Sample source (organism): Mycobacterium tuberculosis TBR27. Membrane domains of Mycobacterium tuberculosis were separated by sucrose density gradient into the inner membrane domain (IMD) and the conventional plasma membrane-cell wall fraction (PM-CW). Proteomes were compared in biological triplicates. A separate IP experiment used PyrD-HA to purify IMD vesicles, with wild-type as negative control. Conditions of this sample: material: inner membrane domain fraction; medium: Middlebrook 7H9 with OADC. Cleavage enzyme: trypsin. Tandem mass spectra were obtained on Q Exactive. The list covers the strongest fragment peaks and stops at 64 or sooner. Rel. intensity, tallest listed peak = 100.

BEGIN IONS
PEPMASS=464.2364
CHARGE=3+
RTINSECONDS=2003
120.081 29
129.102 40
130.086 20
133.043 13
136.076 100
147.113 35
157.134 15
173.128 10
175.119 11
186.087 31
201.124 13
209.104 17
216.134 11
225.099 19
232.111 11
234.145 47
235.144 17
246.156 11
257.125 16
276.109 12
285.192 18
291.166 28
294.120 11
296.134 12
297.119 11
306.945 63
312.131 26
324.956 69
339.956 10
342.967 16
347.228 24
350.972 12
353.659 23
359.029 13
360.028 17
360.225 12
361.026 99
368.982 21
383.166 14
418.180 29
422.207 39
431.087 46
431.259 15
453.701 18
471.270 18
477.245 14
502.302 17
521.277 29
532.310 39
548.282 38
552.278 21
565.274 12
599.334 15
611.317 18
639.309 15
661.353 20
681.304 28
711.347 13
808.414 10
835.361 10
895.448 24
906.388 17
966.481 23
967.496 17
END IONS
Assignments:
234.145 → y2
129.102 → y1-H2O
532.310 → y5
147.113 → y1
120.081 → Imm-F
312.131 → internal SSH
895.448 → y8
347.228 → y3
966.481 → y9
552.278 → y10++
130.086 → y1-NH3
661.353 → y6
235.144 → y2 iso1
967.496 → y9 iso1
639.309 → y12++
383.166 → internal SSHA
201.124 → b2
565.274 → b6-H2O
296.134 → internal SHA
294.120 → internal SSH-H2O
216.134 → y2-H2O
173.128 → a2
808.414 → y7
Candidate sequences:
1. LSSHASFEGQLSK, 0.99
Precursor error: -1.1 ppm
Cleavages seen: 11 of 12
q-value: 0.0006
Protein: DNA polymerase III subunit alpha (dnaE1, P9WNT7)
Residues: 124-136
Organism: Mycobacterium tuberculosis
Observed mass: 1389.687 Da